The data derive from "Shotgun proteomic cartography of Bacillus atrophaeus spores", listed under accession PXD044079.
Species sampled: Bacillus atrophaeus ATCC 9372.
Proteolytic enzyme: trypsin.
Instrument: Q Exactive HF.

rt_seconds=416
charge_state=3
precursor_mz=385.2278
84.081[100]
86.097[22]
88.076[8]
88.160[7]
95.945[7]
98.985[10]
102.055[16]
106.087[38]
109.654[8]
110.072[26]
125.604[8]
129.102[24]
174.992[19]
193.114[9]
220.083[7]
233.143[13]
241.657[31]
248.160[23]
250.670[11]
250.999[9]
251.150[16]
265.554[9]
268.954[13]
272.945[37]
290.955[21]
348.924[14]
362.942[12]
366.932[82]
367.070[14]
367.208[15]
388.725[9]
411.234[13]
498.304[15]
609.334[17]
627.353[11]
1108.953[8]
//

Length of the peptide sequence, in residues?
10 residues.

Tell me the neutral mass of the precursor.
Result 1152.662 Da; calc: (m/z − 1.00728) × 3.

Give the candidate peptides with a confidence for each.
KKGNVEIHTK
Certainty: 99%

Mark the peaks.
84.081: imm K-NH3
86.097: imm L/I
102.055: imm E
110.072: imm H
129.102: b2^2
193.114: y3^2
248.160: y2
367.208: y3-H2O
411.234: b4-NH3
498.304: y4
609.334: y5-H2O
627.353: y5